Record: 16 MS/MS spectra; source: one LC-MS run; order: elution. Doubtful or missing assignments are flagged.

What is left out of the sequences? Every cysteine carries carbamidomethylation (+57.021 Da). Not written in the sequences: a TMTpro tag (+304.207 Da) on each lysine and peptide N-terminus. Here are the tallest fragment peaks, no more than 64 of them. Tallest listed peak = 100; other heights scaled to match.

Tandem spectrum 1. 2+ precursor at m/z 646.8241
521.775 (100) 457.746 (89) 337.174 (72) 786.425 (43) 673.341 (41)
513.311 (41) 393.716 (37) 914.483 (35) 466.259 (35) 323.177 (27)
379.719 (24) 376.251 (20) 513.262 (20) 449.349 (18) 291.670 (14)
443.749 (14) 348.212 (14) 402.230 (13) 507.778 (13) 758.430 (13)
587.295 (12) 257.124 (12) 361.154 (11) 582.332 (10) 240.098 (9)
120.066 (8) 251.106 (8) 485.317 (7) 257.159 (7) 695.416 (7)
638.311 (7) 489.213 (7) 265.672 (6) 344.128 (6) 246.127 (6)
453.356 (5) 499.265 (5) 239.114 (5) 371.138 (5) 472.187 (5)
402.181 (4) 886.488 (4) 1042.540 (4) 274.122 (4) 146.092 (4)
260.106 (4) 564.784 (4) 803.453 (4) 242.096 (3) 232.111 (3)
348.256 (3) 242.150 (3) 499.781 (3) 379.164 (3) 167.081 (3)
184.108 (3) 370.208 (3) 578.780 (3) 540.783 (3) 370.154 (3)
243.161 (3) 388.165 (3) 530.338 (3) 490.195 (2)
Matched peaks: y_1 (120.066); internal QM-CO (232.111); internal IQ (242.150); internal CI-CO (246.127); y_2 (251.106); internal QQ (257.124); internal QM (260.106); internal CI (274.122); a_1 (348.256); y_3-H2O (361.154); internal IQQ (370.208); b_1 (376.251); y_3 (379.164); internal QQM (388.165); b_4++ (393.716); internal CIQ (402.181); b_5++ (457.746); a_2 (485.317); y_4-H2O (489.213); y_4-NH3 (490.195); b_6-NH3++ (513.262); b_2 (513.311); b_6++ (521.775); b_7-NH3++ (578.780); b_7++ (587.295); parent-NH3++ (638.311); b_3 (673.341); a_4 (758.430); b_4 (786.425); a_5 (886.488); b_5 (914.483); b_6 (1042.540)
Proposed peptides:
  AHCIQQMT 99%

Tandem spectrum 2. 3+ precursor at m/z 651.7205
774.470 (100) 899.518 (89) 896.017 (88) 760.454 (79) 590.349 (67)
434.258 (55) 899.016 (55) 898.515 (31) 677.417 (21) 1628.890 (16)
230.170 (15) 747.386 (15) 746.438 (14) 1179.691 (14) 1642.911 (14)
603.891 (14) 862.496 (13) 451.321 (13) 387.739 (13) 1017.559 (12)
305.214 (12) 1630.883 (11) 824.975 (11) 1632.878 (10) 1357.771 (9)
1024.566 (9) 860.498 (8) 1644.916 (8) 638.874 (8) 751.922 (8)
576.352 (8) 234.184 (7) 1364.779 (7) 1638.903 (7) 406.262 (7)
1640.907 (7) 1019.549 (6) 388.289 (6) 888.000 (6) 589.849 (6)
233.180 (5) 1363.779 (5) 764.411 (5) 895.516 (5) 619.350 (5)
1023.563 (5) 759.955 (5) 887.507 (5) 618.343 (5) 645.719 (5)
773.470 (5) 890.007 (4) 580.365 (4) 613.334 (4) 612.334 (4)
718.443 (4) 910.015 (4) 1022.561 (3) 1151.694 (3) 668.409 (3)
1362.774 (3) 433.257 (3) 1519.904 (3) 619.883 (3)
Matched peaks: whole tag (305.214); y_4++ (387.739); a_1 (406.262); b_1 (434.258); y_1 (451.321); y_2 (580.365); b_5++ (590.349); y_5++ (603.891); b_3 (618.343); b_6++ (638.874); parent-H2O+++ (645.719); y_6++ (668.409); y_3 (677.417); internal PSEK (746.438); b_4 (747.386); b_8++ (751.922); y_8++ (760.454); y_4 (774.470); a_5 (1151.694); b_5 (1179.691); y_8 (1519.904)
Proposed peptides:
  EPSEKPPEK 99%

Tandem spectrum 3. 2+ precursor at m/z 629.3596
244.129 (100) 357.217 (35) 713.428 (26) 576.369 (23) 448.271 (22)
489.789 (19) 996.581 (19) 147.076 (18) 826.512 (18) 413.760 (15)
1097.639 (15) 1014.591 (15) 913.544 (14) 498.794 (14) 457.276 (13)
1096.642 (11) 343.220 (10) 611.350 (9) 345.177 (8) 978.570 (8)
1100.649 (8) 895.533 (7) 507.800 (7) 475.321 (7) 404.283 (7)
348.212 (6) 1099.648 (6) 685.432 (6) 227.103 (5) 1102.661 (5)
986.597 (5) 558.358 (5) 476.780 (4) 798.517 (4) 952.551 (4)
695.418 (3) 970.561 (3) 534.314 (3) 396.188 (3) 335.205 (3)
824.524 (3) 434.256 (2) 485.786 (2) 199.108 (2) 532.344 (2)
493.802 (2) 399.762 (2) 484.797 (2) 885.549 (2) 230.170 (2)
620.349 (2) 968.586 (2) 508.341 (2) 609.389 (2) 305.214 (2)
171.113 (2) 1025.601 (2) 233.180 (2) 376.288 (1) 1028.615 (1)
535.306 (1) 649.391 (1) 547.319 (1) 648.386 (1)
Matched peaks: y_1 (147.076); internal TP-CO (171.113); internal TP (199.108); y_2-NH3 (227.103); y_2 (244.129); whole tag (305.214); y_3 (345.177); b_4-H2O++ (348.212); b_4++ (357.217); a_1 (376.288); b_1 (404.283); b_5++ (413.760); b_6-H2O++ (448.271); b_6++ (457.276); b_2 (475.321); b_7-H2O++ (498.794); b_7++ (507.800); b_8-H2O++ (547.319); b_3-H2O (558.358); b_3 (576.369); parent-H2O++ (620.349); a_4 (685.432); b_4-H2O (695.418); b_4 (713.428); a_5 (798.517); b_5 (826.512); a_6 (885.549); b_6-H2O (895.533); b_6 (913.544); a_7 (986.597); b_7-H2O (996.581); b_7 (1014.591)
Proposed peptides:
  VATHLSTPQ 99%

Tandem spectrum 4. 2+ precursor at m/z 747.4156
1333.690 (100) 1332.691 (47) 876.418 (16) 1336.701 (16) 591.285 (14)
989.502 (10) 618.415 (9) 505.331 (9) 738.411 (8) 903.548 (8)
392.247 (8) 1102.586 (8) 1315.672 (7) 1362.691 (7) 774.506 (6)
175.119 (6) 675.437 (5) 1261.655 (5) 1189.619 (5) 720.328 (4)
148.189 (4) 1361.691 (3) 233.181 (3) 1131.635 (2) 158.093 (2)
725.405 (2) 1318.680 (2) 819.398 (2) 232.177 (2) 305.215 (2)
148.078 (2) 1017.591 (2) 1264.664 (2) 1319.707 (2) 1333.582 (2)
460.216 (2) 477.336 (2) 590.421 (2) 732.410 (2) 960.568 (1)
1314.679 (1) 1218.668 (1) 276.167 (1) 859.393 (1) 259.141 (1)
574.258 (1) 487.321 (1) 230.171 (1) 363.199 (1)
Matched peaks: y_1-NH3 (158.093); y_1 (175.119); y_2-NH3 (259.141); y_2 (276.167); whole tag (305.215); y_3 (363.199); b_1 (392.247); y_4-NH3 (460.216); a_2 (477.336); b_2-H2O (487.321); b_2 (505.331); y_6-NH3 (574.258); a_3 (590.421); y_6 (591.285); b_3 (618.415); b_4 (675.437); y_7 (720.328); parent-H2O++ (738.411); b_5 (774.506); y_8 (819.398); y_9-NH3 (859.393); y_9 (876.418); b_6 (903.548); b_7 (960.568); y_10 (989.502); b_8 (1017.591); y_11 (1102.586); b_9 (1131.635); b_10 (1218.668); b_11 (1319.707)
Proposed peptides:
  SLIGVEGGNSTR 99%

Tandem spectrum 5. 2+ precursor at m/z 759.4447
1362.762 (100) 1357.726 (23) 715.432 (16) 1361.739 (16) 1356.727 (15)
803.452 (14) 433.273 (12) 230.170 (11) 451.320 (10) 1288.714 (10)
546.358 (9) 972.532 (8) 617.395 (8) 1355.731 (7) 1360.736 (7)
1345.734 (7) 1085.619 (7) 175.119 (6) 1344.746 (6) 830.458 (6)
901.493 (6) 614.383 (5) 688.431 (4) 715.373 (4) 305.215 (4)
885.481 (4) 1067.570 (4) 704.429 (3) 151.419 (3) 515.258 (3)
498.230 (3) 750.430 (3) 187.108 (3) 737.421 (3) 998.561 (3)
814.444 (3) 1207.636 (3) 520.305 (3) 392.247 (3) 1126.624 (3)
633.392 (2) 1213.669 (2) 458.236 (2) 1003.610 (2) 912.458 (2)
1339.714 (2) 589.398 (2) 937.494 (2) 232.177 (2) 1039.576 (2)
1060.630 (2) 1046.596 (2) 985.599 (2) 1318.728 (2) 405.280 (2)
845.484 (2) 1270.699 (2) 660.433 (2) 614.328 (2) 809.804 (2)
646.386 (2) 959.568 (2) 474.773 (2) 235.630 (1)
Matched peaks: whole tag (305.215); a_1 (405.280); b_1 (433.273); y_1 (451.320); b_2 (546.358); a_3 (589.398); y_2 (614.383); b_3 (617.395); a_4 (660.433); b_4 (688.431); y_3 (715.432); b_5 (803.452); y_4 (830.458); y_5 (901.493); y_6 (972.532); a_7 (1039.576); b_7 (1067.570); y_7 (1085.619)
Proposed peptides:
  QLAADTYK 99%

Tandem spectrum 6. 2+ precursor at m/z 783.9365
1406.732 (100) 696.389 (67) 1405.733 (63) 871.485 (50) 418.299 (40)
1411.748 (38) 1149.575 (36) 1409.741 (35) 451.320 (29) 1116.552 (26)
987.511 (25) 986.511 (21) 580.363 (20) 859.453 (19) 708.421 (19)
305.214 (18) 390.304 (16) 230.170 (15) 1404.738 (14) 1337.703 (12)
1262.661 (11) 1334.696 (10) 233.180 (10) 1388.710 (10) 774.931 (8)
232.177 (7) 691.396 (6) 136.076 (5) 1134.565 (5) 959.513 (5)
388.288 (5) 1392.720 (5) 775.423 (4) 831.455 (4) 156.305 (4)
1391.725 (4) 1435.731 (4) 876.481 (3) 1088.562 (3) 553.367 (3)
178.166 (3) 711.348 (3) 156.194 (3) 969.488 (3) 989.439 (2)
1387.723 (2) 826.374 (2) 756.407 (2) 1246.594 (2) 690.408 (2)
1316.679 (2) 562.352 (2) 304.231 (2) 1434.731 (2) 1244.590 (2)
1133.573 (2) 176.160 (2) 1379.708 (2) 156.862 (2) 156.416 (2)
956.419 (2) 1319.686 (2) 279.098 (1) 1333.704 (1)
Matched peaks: Y immonium (136.076); internal YD (279.098); whole tag (305.214); a_1 (390.304); b_1 (418.299); y_1 (451.320); a_2 (553.367); y_2-H2O (562.352); y_2 (580.363); y_3-H2O (690.408); y_3-NH3 (691.396); b_3 (696.389); y_3 (708.421); parent-H2O++ (774.931); parent-NH3++ (775.423); a_4 (831.455); b_4 (859.453); y_4 (871.485); a_5 (959.513); y_5 (986.511); b_5 (987.511); a_6 (1088.562); b_6 (1116.552); y_6 (1149.575)
Proposed peptides:
  LYDYQEK 99%

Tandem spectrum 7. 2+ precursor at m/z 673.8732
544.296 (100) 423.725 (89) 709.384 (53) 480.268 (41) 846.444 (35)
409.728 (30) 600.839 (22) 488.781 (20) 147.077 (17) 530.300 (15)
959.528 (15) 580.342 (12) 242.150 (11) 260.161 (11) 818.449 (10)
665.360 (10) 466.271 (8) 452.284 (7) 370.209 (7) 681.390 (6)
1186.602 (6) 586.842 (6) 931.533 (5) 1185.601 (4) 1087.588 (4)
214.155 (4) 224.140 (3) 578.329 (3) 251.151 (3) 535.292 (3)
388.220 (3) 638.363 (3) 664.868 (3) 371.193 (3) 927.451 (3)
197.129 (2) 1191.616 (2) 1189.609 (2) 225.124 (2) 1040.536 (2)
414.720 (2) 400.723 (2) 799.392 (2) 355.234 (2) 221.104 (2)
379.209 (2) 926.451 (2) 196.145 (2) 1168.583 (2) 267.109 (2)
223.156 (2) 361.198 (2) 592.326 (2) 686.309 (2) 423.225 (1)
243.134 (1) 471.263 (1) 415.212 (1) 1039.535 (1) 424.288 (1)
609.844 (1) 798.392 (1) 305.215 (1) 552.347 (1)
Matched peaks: y_1 (147.077); internal HL-CO (223.156); y_2-H2O (242.150); y_2-NH3 (243.134); internal HL (251.151); y_2 (260.161); internal EH (267.109); whole tag (305.215); internal LQL (355.234); y_3-H2O (370.209); y_3-NH3 (371.193); internal HLQ (379.209); y_3 (388.220); b_4-H2O++ (414.720); b_4-NH3++ (415.212); b_4++ (423.725); a_1 (424.288); b_1 (452.284); b_5-H2O++ (471.263); b_5++ (480.268); b_6-H2O++ (535.292); b_6++ (544.296); a_2 (552.347); b_2 (580.342); b_7-NH3++ (592.326); b_7++ (600.839); y_5 (638.363); parent-H2O++ (664.868); parent-NH3++ (665.360); a_3 (681.390); b_3 (709.384); a_4 (818.449); b_4 (846.444); a_5 (931.533); b_5 (959.528); b_6 (1087.588)
Proposed peptides:
  FQEHLQLQ 99%

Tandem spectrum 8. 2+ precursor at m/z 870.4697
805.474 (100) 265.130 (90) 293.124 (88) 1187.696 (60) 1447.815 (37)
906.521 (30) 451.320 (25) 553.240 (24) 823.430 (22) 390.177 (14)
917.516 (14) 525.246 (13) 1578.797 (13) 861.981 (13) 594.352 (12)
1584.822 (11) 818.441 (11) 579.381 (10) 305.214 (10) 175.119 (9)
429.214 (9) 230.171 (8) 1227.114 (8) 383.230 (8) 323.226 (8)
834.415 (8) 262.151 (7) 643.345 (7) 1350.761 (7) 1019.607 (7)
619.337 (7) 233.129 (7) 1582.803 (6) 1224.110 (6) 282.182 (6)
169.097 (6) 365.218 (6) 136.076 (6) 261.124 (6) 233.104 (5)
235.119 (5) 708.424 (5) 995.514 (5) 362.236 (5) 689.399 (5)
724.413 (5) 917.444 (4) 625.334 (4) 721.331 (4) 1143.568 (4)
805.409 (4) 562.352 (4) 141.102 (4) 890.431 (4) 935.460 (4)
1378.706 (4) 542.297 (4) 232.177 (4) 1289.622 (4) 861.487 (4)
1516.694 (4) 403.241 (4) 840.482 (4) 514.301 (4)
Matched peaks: whole tag (305.214); b_1 (362.236); y_1 (451.320); b_4 (689.399); b_5 (818.441); y_4 (823.430); b_6 (917.516); b_9 (1289.622); y_9 (1378.706)
Proposed peptides:
  GPVMEVPCDK 60%
  something else 40%

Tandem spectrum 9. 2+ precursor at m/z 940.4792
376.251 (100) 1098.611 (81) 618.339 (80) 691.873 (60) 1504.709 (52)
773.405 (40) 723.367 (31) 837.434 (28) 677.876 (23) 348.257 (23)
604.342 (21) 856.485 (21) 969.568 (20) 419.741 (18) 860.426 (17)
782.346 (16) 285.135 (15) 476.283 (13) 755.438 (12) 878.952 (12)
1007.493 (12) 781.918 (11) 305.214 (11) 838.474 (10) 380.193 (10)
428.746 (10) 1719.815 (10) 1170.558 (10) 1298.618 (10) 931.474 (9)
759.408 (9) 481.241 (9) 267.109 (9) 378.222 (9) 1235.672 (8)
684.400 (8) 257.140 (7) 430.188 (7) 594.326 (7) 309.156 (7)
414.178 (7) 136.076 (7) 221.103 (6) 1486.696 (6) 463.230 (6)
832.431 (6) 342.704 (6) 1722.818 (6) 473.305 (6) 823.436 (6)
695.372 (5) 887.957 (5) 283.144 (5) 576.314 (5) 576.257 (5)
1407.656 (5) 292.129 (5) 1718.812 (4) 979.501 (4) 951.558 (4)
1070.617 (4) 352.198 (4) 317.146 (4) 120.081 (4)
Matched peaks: F immonium (120.081); Y immonium (136.076); internal HF-CO (257.140); internal EH (267.109); internal HF (285.135); internal YQ (292.129); whole tag (305.214); internal PPN (309.156); y_3-H2O (317.146); a_1 (348.257); b_1 (376.251); internal LEH (380.193); internal EHF (414.178); b_2 (473.305); internal TLEH (481.241); internal HFYQ (576.257); internal PPNATL (594.326); b_9++ (618.339); b_4 (684.400); b_10++ (691.873); b_5 (755.438); b_11++ (773.405); y_6 (782.346); b_12++ (837.434); b_6-H2O (838.474); b_6 (856.485); b_13-H2O++ (878.952); b_13++ (887.957); parent-H2O++ (931.474); b_7-H2O (951.558); b_7 (969.568); a_8 (1070.617); b_8 (1098.611); b_9 (1235.672); y_12 (1407.656); y_13-H2O (1486.696); y_13 (1504.709)
Proposed peptides:
  APPNATLEHFYQTS 99%

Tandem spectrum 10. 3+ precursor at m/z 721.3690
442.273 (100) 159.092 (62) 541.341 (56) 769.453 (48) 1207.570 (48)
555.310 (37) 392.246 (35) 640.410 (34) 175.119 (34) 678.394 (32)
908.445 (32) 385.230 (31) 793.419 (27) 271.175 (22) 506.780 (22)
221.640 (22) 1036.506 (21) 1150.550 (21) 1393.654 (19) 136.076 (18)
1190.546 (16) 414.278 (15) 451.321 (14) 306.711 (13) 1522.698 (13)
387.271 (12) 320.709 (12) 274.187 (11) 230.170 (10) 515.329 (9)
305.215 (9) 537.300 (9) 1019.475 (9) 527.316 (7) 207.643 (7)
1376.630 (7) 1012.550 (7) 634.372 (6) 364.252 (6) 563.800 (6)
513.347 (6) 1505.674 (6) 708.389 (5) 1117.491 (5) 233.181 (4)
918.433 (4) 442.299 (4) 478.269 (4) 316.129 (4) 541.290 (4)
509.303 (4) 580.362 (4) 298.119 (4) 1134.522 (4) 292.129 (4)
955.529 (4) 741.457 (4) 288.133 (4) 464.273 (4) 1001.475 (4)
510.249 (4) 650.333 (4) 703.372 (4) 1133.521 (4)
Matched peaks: Y immonium (136.076); W immonium (159.092); y_1 (175.119); b_1++ (221.640); b_2++ (271.175); y_2 (274.187); internal EW-CO (288.133); internal YQ (292.129); internal EW-H2O (298.119); whole tag (305.215); internal EW (316.129); b_3++ (320.709); b_4++ (385.230); y_3 (387.271); a_1 (414.278); b_1 (442.273); b_5++ (478.269); b_6++ (506.780); a_2 (513.347); y_4 (515.329); b_2 (541.341); b_7++ (563.800); b_3 (640.410); y_5 (678.394); a_4 (741.457); b_4 (769.453); y_6 (793.419); y_7 (908.445); b_5 (955.529); b_6 (1012.550); y_8-NH3 (1019.475); y_8 (1036.506); y_9-NH3 (1133.521); y_9-NH3 13C (1134.522); y_9 (1150.550); y_10-NH3 (1190.546); y_10 (1207.570); y_11-NH3 (1376.630); y_11 (1393.654); y_12-NH3 (1505.674); y_12 (1522.698)
Proposed peptides:
  HVVEWGNQDDYQLVR 99%

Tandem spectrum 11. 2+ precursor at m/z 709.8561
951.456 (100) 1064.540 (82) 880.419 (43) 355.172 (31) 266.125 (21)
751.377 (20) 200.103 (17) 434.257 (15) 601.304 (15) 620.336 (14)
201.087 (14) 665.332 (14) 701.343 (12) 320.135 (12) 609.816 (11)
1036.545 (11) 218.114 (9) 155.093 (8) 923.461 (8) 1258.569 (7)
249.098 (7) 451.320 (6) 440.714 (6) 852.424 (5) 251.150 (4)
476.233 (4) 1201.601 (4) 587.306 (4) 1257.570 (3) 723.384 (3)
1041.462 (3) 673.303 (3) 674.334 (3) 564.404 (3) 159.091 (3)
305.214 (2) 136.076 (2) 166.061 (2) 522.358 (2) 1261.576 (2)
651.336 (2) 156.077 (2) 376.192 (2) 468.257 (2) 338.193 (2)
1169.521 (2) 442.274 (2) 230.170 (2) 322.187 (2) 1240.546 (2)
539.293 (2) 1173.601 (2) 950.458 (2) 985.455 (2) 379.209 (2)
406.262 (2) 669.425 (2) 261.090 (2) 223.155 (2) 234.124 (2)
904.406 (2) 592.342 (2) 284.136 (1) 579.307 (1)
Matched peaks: W immonium (159.091); y_2-H2O (200.103); y_2-NH3 (201.087); y_2 (218.114); internal IH-CO (223.155); internal IH (251.150); internal ME (261.090); internal HQ (266.125); whole tag (305.214); internal AIH (322.187); y_3 (355.172); internal IHQ (379.209); a_1 (406.262); b_1 (434.257); y_4 (468.257); y_5 (539.293); a_2 (592.342); b_7++ (601.304); b_2 (620.336); b_8++ (665.332); parent-NH3++ (701.343); a_3 (723.384); b_3 (751.377); a_4 (852.424); b_4 (880.419); a_5 (923.461); b_5 (951.456); y_8 (985.455); a_6 (1036.545); b_6 (1064.540); a_7 (1173.601); b_7 (1201.601)
Proposed peptides:
  EWMEAIHQA 99%

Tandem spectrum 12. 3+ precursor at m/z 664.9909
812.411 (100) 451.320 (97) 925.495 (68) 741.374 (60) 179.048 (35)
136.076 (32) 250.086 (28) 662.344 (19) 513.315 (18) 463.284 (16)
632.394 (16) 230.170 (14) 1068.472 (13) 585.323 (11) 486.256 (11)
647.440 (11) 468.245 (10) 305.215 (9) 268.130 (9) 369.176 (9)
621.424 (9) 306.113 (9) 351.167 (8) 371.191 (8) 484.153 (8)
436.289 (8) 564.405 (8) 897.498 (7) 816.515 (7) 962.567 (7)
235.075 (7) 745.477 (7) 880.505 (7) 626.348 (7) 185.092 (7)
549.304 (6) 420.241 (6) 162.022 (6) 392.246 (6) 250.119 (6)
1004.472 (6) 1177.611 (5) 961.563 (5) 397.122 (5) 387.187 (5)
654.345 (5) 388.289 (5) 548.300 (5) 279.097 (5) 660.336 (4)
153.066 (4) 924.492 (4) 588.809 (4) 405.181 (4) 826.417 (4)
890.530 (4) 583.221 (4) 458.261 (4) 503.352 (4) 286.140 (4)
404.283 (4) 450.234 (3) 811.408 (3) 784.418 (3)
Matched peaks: Y immonium (136.076); y_1 (179.048); internal PS (185.092); internal SM[Oxidation] (235.075); y_2 (250.086); internal PST-H2O (268.130); internal YD (279.097); internal PST (286.140); whole tag (305.215); internal SM[Oxidation]A (306.113); internal PSTT (387.187); b_1 (392.246); y_3 (397.122); internal VSM[Oxidation]A (405.181); b_2 (463.284); y_4 (484.153); internal PSTTV (486.256); y_5 (583.221); internal PSTTVV (585.323); b_3 (626.348); b_4 (741.374); a_5 (784.418); b_5 (812.411); a_6 (897.498); b_6 (925.495); y_10-CH4SO (1004.472); y_10 (1068.472)
Proposed peptides:
  SAYDALPSTTVVSM[Oxidation]AC 99%

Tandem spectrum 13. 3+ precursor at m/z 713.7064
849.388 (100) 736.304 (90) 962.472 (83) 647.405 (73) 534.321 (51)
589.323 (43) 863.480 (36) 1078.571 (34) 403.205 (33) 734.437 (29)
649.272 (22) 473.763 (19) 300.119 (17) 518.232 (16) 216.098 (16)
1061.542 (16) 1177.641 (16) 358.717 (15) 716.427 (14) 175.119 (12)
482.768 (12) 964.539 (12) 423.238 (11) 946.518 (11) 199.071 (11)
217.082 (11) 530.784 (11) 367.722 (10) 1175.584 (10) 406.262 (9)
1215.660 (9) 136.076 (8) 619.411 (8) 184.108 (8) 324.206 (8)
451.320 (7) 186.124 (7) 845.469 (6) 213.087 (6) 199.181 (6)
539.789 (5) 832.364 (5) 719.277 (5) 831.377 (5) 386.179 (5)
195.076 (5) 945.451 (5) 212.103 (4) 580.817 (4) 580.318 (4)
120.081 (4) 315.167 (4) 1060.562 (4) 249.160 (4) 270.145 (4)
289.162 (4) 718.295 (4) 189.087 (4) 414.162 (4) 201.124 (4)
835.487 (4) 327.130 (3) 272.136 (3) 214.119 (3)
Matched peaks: y_1 (175.119); internal NV-CO (186.124); internal SE-CO (189.087); internal SE-H2O (199.071); internal IS (201.124); internal NV (214.119); internal TN (216.098); internal SE (217.082); y_2-NH3 (272.136); y_2 (289.162); internal TNV (315.167); y_3-NH3 (386.179); y_3 (403.205); b_1 (406.262); y_4 (518.232); b_2 (534.321); a_3 (619.411); b_3 (647.405); y_5 (649.272); b_4-H2O (716.427); y_6-H2O (718.295); y_6-NH3 (719.277); b_4 (734.437); y_6 (736.304); y_7-H2O (831.377); y_7-NH3 (832.364); a_5 (835.487); b_5-H2O (845.469); y_7 (849.388); b_5 (863.480); y_8-NH3 (945.451); b_6-H2O (946.518); y_8 (962.472); b_7-H2O (1060.562); y_9 (1061.542); b_7 (1078.571); y_10 (1175.584); b_8 (1177.641)
Proposed peptides:
  TQISETNVILSMDNNR 99%

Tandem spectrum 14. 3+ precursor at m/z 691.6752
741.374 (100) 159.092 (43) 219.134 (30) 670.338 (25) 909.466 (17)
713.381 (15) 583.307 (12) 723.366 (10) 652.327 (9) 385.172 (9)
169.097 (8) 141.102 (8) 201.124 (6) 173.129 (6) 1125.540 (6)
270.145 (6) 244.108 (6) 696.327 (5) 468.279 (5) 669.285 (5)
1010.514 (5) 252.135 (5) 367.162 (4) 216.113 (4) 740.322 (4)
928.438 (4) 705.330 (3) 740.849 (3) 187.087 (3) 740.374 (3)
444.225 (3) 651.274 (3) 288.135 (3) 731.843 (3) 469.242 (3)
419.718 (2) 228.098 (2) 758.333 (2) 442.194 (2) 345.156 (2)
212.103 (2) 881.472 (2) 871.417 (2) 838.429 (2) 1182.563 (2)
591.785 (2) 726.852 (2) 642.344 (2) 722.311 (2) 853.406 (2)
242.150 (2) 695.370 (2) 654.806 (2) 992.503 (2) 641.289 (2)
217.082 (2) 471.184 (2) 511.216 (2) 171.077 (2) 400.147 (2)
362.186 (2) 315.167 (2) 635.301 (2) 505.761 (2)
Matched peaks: internal AP-CO (141.102); W immonium (159.092); internal AP (169.097); y_2-H2O (201.124); internal GW-CO (216.113); internal TD (217.082); y_2 (219.134); internal ALG (242.150); internal GW (244.108); internal PAT-H2O (252.135); internal PAT (270.145); internal WT (288.135); internal GWT (345.156); internal PATD (385.172); internal PATDG (442.194); y_4-H2O (444.225); b_1 (468.279); b_2 (583.307); a_3 (642.344); b_3-H2O (652.327); b_3 (670.338); a_4 (713.381); b_4-H2O (723.366); b_4 (741.374); b_5 (838.429); a_6 (881.472); b_6 (909.466); b_7-H2O (992.503); b_7 (1010.514); b_8 (1125.540); b_9 (1182.563)
Proposed peptides:
  YDSAPATDGSGTALGWTV 99%

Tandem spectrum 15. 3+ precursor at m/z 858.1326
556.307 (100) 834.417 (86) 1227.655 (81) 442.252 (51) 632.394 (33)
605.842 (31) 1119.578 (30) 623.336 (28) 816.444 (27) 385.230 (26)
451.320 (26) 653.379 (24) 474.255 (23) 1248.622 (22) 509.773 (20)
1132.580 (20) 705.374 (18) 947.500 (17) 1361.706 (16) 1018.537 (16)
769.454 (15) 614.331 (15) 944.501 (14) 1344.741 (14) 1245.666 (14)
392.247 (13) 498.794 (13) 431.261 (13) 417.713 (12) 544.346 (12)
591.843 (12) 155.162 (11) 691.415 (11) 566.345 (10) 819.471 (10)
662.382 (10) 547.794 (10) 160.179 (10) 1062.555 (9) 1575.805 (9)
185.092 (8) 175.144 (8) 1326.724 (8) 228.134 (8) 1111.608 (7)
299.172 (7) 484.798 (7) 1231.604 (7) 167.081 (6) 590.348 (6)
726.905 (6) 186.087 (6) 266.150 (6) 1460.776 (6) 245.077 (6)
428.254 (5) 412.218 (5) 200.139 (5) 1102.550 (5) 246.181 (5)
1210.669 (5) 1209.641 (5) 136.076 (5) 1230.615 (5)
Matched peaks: Y immonium (136.076); internal IAN (299.172); b_1 (392.247); internal PSVQ (412.218); y_1 (451.320); y_2 (566.345); b_3 (590.348); y_8++ (614.331); y_3 (653.379); b_4 (705.374); y_4 (816.444); b_5 (834.417); y_5 (944.501); b_6 (947.500); b_7 (1018.537); b_8 (1132.580); y_8-H2O (1209.641); y_8 (1227.655); b_9 (1245.666); y_9 (1326.724); b_10 (1344.741)
Proposed peptides:
  SPTDEIANLVPSVQYSDK at M+1 99%

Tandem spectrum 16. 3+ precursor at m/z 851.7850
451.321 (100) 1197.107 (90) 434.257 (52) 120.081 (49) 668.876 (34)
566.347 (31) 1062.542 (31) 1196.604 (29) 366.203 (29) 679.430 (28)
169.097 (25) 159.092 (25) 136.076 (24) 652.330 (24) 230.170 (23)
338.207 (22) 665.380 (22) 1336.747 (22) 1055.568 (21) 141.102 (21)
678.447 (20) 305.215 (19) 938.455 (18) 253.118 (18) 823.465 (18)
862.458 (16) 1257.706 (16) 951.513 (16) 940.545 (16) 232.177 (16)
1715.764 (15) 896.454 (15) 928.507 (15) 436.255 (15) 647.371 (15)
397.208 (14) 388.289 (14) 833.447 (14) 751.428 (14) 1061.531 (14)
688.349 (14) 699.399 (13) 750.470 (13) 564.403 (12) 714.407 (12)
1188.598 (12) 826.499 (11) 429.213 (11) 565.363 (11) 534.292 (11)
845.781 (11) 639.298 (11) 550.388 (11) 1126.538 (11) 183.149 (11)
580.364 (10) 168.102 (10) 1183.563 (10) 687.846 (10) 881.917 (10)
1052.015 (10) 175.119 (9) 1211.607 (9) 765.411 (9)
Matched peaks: whole tag (305.215); b_1 (436.255); y_1 (451.321); y_2 (565.363); b_3 (652.330); y_3 (678.447); y_10++ (714.407); b_4 (765.411); parent-H2O+++ (845.781); b_5 (896.454); y_14++ (951.513); b_7 (1126.538); b_8 (1183.563); y_8 (1257.706)
Proposed peptides:
  MTDIMTEGITIVEDINK + a sodium ion in place of a proton (+21.982 Da) (site open) 90%

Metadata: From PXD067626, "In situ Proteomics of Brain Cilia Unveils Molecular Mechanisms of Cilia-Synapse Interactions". The sample was taken from Mus musculus. Sample conditions: extract: streptavidin-enriched biotinylated proteins; fraction: fraction 5. The enzyme used for digestion was trypsin. Peptides were fragmented with HCD.